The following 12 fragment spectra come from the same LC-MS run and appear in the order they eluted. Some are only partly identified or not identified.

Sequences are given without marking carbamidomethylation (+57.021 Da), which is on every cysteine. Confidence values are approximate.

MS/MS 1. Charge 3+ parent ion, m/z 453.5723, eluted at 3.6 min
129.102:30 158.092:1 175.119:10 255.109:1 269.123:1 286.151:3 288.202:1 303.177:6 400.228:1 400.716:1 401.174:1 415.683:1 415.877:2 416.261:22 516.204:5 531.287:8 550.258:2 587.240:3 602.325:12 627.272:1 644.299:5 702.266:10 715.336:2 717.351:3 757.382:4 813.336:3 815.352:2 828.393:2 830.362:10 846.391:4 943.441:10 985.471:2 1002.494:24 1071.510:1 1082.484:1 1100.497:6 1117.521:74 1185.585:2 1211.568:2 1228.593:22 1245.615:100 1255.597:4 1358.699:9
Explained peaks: 175.119 = y1; 303.177 = y2; 416.261 = y3; 531.287 = y4; 602.325 = y5; 717.351 = y6; 846.391 = y7; 1002.494 = y8; 1117.521 = y9; 1245.615 = y10; 415.877 = y10^3+; 757.382 = b6; 943.441 = b8; 158.092 = y1-NH3; 286.151 = y2-NH3; 985.471 = y8-NH3; 1100.497 = y9-NH3; 550.258 = y9-H2O^2+; 1228.593 = y10-NH3; 1358.699 = precursor; 400.228 = int KDR; 401.174 = int DRE; 516.204 = int DRED
Putative peptide: LKDREDADIQR
Chance of being right: 99%
Calculated monoisotopic mass: 1357.6950 Da
Mass error: +0.1 ppm

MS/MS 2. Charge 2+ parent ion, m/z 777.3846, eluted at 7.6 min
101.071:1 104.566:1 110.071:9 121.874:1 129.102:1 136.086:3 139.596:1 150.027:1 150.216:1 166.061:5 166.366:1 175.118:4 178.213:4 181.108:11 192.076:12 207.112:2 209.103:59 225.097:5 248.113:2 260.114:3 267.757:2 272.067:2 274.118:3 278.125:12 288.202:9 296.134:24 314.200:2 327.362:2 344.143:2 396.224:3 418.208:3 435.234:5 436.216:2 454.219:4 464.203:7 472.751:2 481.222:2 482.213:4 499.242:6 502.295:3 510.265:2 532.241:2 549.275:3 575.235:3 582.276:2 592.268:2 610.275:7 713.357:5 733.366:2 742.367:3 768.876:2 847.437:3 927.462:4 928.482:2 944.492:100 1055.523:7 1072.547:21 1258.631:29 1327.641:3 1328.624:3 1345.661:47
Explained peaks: 175.118 = y1; 435.234 = y3; 549.275 = y4; 847.437 = y7; 944.492 = y8; 472.751 = y8^2+; 1072.547 = y9; 1258.631 = y10; 1345.661 = y11; 209.103 = b2; 296.134 = b3; 482.213 = b4; 610.275 = b5; 418.208 = y3-NH3; 927.462 = y8-NH3; 1055.523 = y9-NH3; 1327.641 = y11-H2O; 1328.624 = y11-NH3; 278.125 = b3-H2O; 464.203 = b4-H2O; 181.108 = a2; 454.219 = a4; 582.276 = a5; 768.876 = precursor-NH3^2+; 225.097 = int HS; 274.118 = int SW; 396.224 = int QPGI; 510.265 = int PGIQN; 101.071 = Imm-Q; 110.071 = Imm-H
Putative peptide: AHSWQPGIQNPYR
Chance of being right: 99%
Calculated monoisotopic mass: 1552.7535 Da
Mass error: +0.7 ppm

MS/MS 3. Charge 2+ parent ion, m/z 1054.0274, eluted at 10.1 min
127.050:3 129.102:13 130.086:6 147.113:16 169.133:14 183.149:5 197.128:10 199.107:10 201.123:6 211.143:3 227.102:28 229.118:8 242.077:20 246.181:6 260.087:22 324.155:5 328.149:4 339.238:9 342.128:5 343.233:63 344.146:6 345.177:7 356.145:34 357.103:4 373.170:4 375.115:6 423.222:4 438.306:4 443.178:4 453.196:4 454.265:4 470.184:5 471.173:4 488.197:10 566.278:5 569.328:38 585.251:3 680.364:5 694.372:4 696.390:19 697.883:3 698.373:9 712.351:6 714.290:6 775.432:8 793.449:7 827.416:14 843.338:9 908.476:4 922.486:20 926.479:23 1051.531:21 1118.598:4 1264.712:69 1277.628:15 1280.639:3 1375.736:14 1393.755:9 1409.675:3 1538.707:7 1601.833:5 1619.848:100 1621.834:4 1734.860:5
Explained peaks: 147.113 = y1; 246.181 = y2; 343.233 = y3; 569.328 = y5; 698.373 = y6; 827.416 = y7; 926.479 = y8; 1264.712 = y11; 1393.755 = y12; 1619.848 = y14; 1734.860 = y15; 260.087 = b3; 373.170 = b4; 488.197 = b5; 585.251 = b6; 714.290 = b7; 843.338 = b8; 1280.639 = b12; 1409.675 = b13; 1538.707 = b14; 129.102 = y1-H2O; 130.086 = y1-NH3; 454.265 = y4-H2O; 680.364 = y6-H2O; 908.476 = y8-H2O; 1375.736 = y12-H2O; 1601.833 = y14-H2O; 127.050 = b2-H2O; 242.077 = b3-H2O; 470.184 = b5-H2O; 345.177 = a4; 169.133 = int PV-CO; 183.149 = int PI-CO; 197.128 = int PV; 199.107 = int PE-CO; 201.123 = int DL-CO; 211.143 = int PI; 227.102 = int PE; 229.118 = int DL; 324.155 = int PEP; 339.238 = int PIK; 342.128 = int DPE; 344.146 = int DLD; 356.145 = int PEE; 423.222 = int PEPV; 438.306 = int PIKV; 453.196 = int PEEP; 471.173 = int DPEE; 566.278 = int PEEPI; 694.372 = int PEEPIK; 696.390 = int PIKVEE
Putative peptide: GSDLDPEEPIKVEEPEPVK
Chance of being right: 99%
Calculated monoisotopic mass: 2106.0368 Da
Mass error: +1.6 ppm

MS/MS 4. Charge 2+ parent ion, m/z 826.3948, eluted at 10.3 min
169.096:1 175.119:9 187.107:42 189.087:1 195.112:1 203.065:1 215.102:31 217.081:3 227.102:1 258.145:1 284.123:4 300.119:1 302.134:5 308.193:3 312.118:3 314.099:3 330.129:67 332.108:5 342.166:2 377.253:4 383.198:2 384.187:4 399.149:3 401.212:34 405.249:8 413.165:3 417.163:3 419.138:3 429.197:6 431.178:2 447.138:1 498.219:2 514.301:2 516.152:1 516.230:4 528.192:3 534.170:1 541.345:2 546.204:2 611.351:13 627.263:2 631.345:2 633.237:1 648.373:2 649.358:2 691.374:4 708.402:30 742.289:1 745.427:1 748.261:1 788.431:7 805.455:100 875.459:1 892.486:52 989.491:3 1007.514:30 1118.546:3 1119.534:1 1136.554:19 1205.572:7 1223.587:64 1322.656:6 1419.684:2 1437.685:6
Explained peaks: 175.119 = y1; 401.212 = y3; 514.301 = y4; 611.351 = y5; 708.402 = y6; 805.455 = y7; 892.486 = y8; 1007.514 = y9; 1136.554 = y10; 1223.587 = y11; 1322.656 = y12; 1437.685 = y13; 215.102 = b2; 330.129 = b3; 429.197 = b4; 516.230 = b5; 384.187 = y3-NH3; 691.374 = y6-NH3; 788.431 = y7-NH3; 875.459 = y8-NH3; 1118.546 = y10-H2O; 1119.534 = y10-NH3; 1205.572 = y11-H2O; 1419.684 = y13-H2O; 312.118 = b3-H2O; 498.219 = b5-H2O; 627.263 = b6-H2O; 742.289 = b7-H2O; 187.107 = a2; 302.134 = a3; 189.087 = int SE-CO; 195.112 = int PP; 203.065 = int DS; 217.081 = int SE; 227.102 = int PE; 300.119 = int DSP; 314.099 = int SED-H2O; 332.108 = int SED; 405.249 = int PPPL; 419.138 = int SEDS; 431.178 = int DVSE; 631.345 = int PPPLPE
Putative peptide: DVDVSEDSPPPLPER
Chance of being right: 99%
Calculated monoisotopic mass: 1650.7737 Da
Mass error: +0.8 ppm

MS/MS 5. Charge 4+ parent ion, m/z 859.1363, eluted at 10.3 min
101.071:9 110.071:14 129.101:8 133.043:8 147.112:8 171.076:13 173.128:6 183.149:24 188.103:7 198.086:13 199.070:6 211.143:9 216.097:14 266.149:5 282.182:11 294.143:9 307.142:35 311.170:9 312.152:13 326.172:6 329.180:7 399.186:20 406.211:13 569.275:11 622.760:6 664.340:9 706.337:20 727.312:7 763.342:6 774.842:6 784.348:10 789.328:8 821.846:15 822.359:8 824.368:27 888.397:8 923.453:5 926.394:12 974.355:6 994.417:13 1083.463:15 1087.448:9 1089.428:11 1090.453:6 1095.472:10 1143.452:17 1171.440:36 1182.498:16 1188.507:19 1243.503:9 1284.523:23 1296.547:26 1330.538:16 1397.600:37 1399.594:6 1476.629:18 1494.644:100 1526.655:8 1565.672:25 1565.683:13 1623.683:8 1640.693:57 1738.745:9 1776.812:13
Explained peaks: 147.112 = y1; 307.142 = y2; 406.211 = y3; 569.275 = y4; 706.337 = y5; 994.417 = y7; 1095.472 = y8; 1182.498 = y9; 1296.547 = y10; 1397.600 = y11; 1494.644 = y12; 1565.683 = y13; 216.097 = b2; 329.180 = b3; 129.101 = y1-H2O; 1476.629 = y12-H2O; 774.842 = y13-NH3^2+; 198.086 = b2-H2O; 199.070 = b2-NH3; 311.170 = b3-H2O; 312.152 = b3-NH3; 399.186 = b4-NH3; 1171.440 = b10-H2O; 1284.523 = b11-H2O; 1526.655 = b13-NH3; 763.342 = b13-H2O^2+; 1640.693 = b14-H2O; 1738.745 = b15-NH3; 101.071 = a1; 188.103 = a2; 183.149 = int PI-CO; 211.143 = int PI; 282.182 = int PIA; 326.172 = int DPI; 110.071 = Imm-H; 133.043 = Imm-C(cam)
Putative peptide: QSLSCCVCGHLLQDPIAPTNSTCQHYVCK
Chance of being right: 99%
Calculated monoisotopic mass: 3432.5142 Da
Mass error: +0.6 ppm

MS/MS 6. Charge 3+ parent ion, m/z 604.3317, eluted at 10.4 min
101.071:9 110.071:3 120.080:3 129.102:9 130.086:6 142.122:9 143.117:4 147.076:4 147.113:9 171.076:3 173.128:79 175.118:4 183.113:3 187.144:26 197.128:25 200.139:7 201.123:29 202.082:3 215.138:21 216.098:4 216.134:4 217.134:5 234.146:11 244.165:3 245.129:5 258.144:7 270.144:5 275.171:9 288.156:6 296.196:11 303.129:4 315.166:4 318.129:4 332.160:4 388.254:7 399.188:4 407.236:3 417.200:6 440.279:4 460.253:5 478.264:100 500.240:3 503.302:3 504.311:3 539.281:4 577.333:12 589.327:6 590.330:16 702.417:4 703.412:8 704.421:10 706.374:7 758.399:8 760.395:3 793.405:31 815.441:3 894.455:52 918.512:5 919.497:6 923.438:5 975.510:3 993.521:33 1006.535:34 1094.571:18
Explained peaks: no ion series assigned
Putative peptide: no peptide assigned

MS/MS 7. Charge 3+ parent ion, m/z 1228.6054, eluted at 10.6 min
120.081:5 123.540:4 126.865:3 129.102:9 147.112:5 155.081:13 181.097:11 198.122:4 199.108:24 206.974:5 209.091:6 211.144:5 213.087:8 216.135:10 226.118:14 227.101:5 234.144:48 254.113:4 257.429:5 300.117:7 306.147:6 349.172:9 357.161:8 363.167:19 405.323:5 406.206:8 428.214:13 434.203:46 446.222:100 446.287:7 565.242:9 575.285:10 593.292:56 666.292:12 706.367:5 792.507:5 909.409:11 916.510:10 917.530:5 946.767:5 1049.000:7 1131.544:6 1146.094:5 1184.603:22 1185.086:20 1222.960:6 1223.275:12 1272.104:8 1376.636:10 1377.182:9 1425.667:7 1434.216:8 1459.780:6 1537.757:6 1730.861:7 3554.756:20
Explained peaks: 147.112 = y1; 234.144 = y2; 349.172 = y3; 446.222 = y4; 593.292 = y5; 706.367 = y6; 916.510 = y8; 1459.780 = y15; 1184.603 = y24^2+; 3554.756 = y36; 227.101 = b2; 129.102 = y1-H2O; 216.135 = y2-H2O; 428.214 = y4-H2O; 575.285 = y5-H2O; 209.091 = b2-H2O; 306.147 = b3-H2O; 363.167 = b4-H2O; 434.203 = b5-H2O; 565.242 = b6-H2O; 666.292 = b7-H2O; 1537.757 = b32-NH3^2+; 199.108 = a2; 155.081 = int PG; 211.144 = int PL; 213.087 = int PD; 226.118 = int PGA; 300.117 = int PDS; 120.081 = Imm-F
Putative peptide: EPPGAMTSTTSQKPGSNQGRPDGSLGGTAPLIFPDSK
Chance of being right: 90%
Calculated monoisotopic mass: 3682.7897 Da
Mass error: +1.3 ppm

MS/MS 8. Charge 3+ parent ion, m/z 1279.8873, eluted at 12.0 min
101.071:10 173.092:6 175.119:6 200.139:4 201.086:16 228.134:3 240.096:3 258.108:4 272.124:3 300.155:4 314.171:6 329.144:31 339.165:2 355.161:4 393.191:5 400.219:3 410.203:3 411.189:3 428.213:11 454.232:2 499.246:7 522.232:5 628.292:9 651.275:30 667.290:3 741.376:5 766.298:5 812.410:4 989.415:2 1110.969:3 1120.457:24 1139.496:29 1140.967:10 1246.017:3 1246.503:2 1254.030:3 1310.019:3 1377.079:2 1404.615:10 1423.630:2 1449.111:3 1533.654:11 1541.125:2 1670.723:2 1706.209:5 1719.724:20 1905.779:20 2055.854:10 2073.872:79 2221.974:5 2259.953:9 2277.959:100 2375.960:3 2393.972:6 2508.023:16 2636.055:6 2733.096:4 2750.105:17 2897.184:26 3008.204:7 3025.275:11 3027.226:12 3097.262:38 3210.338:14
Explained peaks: 175.119 = y1; 393.191 = y3; 522.232 = y4; 651.275 = y5; 766.298 = y6; 1120.457 = y10; 667.290 = y12^2+; 1404.615 = y13; 1533.654 = y14; 1719.724 = y16; 1905.779 = y18; 2073.872 = y20; 1110.969 = y21^2+; 2277.959 = y22; 1139.496 = y22^2+; 1254.030 = y24^2+; 2636.055 = y25; 2750.105 = y26; 2897.184 = y27; 3097.262 = y29; 3210.338 = y30; 201.086 = b2; 329.144 = b3; 428.213 = b4; 499.246 = b5; 628.292 = b6; 741.376 = b7; 812.410 = b8; 2055.854 = y20-H2O; 2259.953 = y22-H2O; 2375.960 = y23-NH3; 1310.019 = y25-NH3^2+; 2733.096 = y26-NH3; 3008.204 = y28-H2O; 410.203 = b4-H2O; 411.189 = b4-NH3; 173.092 = a2; 400.219 = a4; 200.139 = int QV-CO; 228.134 = int QV; 240.096 = int EQ-H2O; 258.108 = int EQ; 300.155 = int VAE; 314.171 = int AEL; 355.161 = int PAGE; 101.071 = Imm-Q
Putative peptide: AEQVAELAEFNENDGFPAGEGEEAGRPGAEDEEMSR
Chance of being right: 99%
Calculated monoisotopic mass: 3836.6344 Da
Mass error: +1.5 ppm

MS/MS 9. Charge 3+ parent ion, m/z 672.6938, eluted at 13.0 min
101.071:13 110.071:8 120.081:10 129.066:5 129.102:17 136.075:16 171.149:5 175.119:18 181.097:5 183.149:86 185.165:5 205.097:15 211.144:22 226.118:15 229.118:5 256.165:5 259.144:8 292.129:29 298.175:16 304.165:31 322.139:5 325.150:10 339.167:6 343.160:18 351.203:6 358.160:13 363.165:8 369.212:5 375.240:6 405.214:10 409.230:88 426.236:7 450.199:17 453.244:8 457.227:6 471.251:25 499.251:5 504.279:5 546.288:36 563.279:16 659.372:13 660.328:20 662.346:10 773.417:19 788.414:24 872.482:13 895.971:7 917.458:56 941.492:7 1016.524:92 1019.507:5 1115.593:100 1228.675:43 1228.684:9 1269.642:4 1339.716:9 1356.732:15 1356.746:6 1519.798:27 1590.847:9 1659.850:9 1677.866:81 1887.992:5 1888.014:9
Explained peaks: 175.119 = y1; 409.230 = y3; 546.288 = y4; 659.372 = y5; 788.414 = y6; 917.458 = y7; 1016.524 = y8; 1115.593 = y9; 1356.732 = y11; 1519.798 = y12; 1590.847 = y13; 1677.866 = y14; 895.971 = y15^2+; 1888.014 = y16; 129.066 = b2; 226.118 = b3; 426.236 = b5; 660.328 = b7; 1339.716 = y11-NH3; 1659.850 = y14-H2O; 101.071 = a2; 183.149 = int PI-CO; 211.144 = int PI; 229.118 = int VE; 292.129 = int YQ; 298.175 = int PIS; 322.139 = int SAY; 358.160 = int VEE; 363.165 = int AYQ; 369.212 = int APIS; 405.214 = int YQI; 450.199 = int SAYQ; 457.227 = int VVEE; 504.279 = int YQIV; 110.071 = Imm-H; 136.075 = Imm-Y
Putative peptide: GAPISAYQIVVEELHPHR
Chance of being right: 99%
Calculated monoisotopic mass: 2015.0589 Da
Mass error: +0.4 ppm

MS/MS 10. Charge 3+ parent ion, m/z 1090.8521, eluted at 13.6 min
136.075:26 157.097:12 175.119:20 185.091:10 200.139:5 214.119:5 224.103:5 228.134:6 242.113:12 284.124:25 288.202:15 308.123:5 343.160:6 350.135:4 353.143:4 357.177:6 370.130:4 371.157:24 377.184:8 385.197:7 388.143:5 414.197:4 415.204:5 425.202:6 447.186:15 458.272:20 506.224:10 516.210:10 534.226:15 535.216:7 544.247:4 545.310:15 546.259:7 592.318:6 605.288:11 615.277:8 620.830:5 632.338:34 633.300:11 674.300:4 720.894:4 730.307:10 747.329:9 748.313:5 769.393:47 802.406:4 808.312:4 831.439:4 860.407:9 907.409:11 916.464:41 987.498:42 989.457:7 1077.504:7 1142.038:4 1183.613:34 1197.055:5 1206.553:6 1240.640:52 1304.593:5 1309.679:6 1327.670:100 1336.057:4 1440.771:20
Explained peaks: 175.119 = y1; 458.272 = y4; 545.310 = y5; 632.338 = y6; 769.393 = y7; 385.197 = y7^2+; 916.464 = y8; 987.498 = y9; 1183.613 = y11; 592.318 = y11^2+; 1240.640 = y12; 620.830 = y12^2+; 1327.670 = y13; 1440.771 = y14; 720.894 = y14^2+; 802.406 = y15^2+; 185.091 = b2; 242.113 = b3; 371.157 = b4; 534.226 = b5; 633.300 = b6; 747.329 = b7; 860.407 = b8; 989.457 = b9; 1309.679 = y13-H2O; 1197.055 = y23-H2O^2+; 224.103 = b3-H2O; 353.143 = b4-H2O; 516.210 = b5-H2O; 615.277 = b6-H2O; 730.307 = b7-NH3; 157.097 = a2; 214.119 = a3; 343.160 = a4; 506.224 = a5; 605.288 = a6; 200.139 = int NI-CO; 228.134 = int NI; 284.124 = int PGE; 308.123 = int SGY; 350.135 = int GEY; 357.177 = int NIE; 377.184 = int YVN; 388.143 = int GSDQ; 447.186 = int PGEY; 546.259 = int PGEYV; 136.075 = Imm-Y
Putative peptide: SPGEYVNIEFGSDQSGYLSGPVAFHSSPSVR
Chance of being right: 99%
Calculated monoisotopic mass: 3269.5265 Da
Mass error: +2.4 ppm

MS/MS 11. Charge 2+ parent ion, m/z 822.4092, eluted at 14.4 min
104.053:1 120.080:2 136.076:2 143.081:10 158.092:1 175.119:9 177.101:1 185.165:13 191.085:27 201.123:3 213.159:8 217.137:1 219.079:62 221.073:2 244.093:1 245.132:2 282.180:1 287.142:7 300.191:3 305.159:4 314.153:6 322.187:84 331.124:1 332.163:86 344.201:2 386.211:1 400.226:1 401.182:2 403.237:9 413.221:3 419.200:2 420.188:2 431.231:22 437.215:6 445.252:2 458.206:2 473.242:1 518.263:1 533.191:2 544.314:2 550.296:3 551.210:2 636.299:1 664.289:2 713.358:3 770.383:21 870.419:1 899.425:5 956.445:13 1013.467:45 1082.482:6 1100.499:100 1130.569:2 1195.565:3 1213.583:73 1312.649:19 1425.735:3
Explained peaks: 175.119 = y1; 322.187 = y2; 437.215 = y3; 550.296 = y4; 713.358 = y5; 770.383 = y6; 899.425 = y7; 956.445 = y8; 1013.467 = y9; 1100.499 = y10; 1213.583 = y11; 1312.649 = y12; 1425.735 = y13; 219.079 = b2; 332.163 = b3; 431.231 = b4; 544.314 = b5; 158.092 = y1-NH3; 305.159 = y2-NH3; 419.200 = y3-H2O; 420.188 = y3-NH3; 1082.482 = y10-H2O; 1195.565 = y11-H2O; 314.153 = b3-H2O; 413.221 = b4-H2O; 191.085 = a2; 403.237 = a4; 185.165 = int LV-CO; 201.123 = int IS; 213.159 = int LV; 217.137 = int ML-CO; 244.093 = int GGE; 245.132 = int ML; 282.180 = int VIS-H2O; 300.191 = int VIS; 331.124 = int SGGE; 344.201 = int MLV; 104.053 = Imm-M; 120.080 = Imm-F; 136.076 = Imm-Y
Putative peptide: SMLVISGGEGYIDFR
Chance of being right: 99%
Calculated monoisotopic mass: 1642.8025 Da
Mass error: +0.8 ppm

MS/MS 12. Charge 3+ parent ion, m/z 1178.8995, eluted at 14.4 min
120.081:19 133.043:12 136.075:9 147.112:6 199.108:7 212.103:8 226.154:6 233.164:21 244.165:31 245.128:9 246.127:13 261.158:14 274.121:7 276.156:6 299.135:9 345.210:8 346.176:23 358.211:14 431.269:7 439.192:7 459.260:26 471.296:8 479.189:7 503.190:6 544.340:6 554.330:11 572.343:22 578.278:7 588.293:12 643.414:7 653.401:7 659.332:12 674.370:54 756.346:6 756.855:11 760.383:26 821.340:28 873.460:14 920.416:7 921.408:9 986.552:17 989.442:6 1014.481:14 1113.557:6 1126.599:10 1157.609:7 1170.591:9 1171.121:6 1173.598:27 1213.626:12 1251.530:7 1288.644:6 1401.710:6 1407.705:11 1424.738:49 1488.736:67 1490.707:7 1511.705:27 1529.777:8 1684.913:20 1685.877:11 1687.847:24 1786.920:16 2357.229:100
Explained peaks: 147.112 = y1; 244.165 = y2; 345.210 = y3; 588.293 = y5; 659.332 = y6; 760.383 = y7; 873.460 = y8; 986.552 = y9; 1488.736 = y14; 261.158 = b2; 1511.705 = b13; 756.346 = b13^2+; 226.154 = y2-H2O; 1126.599 = y11-CH4SO; 1173.598 = y11-NH3; 1424.738 = y14-CH4SO; 233.164 = a2; 299.135 = int PNS; 479.189 = int PEHD; 503.190 = int PNSGM[+15.9949]; 120.081 = Imm-F; 133.043 = Imm-C(cam); 136.075 = Imm-Y
Putative peptide: IFTSLEPEHDLNDVCLYPNSGM[+15.9949]LLTANETPK
Chance of being right: 90%
Calculated monoisotopic mass: 3533.6694 Da
Mass error: +2.0 ppm

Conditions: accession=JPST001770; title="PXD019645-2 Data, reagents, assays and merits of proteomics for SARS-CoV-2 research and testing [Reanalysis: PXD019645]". Protease for the digest: trypsin. The data come from Orbitrap Fusion Lumos.